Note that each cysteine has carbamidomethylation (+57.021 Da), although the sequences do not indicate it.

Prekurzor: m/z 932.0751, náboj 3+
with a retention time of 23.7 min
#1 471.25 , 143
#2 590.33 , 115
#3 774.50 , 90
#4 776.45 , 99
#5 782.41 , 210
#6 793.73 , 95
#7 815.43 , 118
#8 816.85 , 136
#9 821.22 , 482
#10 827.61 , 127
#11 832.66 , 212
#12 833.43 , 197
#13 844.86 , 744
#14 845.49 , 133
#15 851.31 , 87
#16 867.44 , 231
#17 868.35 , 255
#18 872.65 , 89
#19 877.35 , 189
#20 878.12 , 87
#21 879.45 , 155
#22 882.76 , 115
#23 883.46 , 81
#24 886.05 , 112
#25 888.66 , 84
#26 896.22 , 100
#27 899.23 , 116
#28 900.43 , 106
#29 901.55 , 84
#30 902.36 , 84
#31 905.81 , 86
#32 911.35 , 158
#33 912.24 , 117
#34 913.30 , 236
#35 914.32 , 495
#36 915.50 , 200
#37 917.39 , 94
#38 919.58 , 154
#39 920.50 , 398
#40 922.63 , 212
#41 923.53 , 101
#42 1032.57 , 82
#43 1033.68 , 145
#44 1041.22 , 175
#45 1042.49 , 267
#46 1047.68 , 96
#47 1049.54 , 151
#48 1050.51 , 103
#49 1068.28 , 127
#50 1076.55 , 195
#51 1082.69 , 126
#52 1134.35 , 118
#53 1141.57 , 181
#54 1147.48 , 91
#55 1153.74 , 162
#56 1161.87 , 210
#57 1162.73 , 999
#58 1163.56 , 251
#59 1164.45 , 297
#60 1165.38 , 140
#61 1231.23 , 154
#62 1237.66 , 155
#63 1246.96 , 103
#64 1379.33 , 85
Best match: FN(+0.98)AHGDANTIVCNSKDDGTWGTEQR
Confidence: high
Could also be: FNAHGDAN(+0.98)TIVCNSKDDGTWGTEQR - very low
Localization is not certain.
Mods: deamidation on N2 | Monoisotopic mass: 2793.2049 Da | Precursor error: -0.5 ppm | Observed mass: 2793.203 Da | Order not shown by the fragments: F1-N2, N8-I10, C12-K15, D17-G18, G21-R25
Marked peaks (top candidate): 471.25 [b4]; 590.33 [y5]; 776.45 [y6]; 821.22 [y22+++]; 827.61 [y14++]; 844.86 [y23+++]; 877.35 [y7]; 911.35 [b9-H2O]; 912.24 [b9-H2O isotope]; 917.39 [y8-NH3]; 1041.22 [y18++]; 1042.49 [b10]; 1049.54 [y9]; 1050.51 [y9 isotope]; 1076.55 [y19++]; 1134.35 [y20++]; 1141.57 [b11]; 1147.48 [y10-NH3]; 1162.73 [y21++]; 1164.45 [y10]; 1165.38 [y10 isotope]; 1231.23 [y22++]

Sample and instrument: Species sampled: Rattus norvegicus. Sample conditions: strain: Brown Norway; material: retina. Digestion: trypsin. Instrument used: LTQ Orbitrap Velos. The fragment scans are low resolution (about ±0.5 m/z).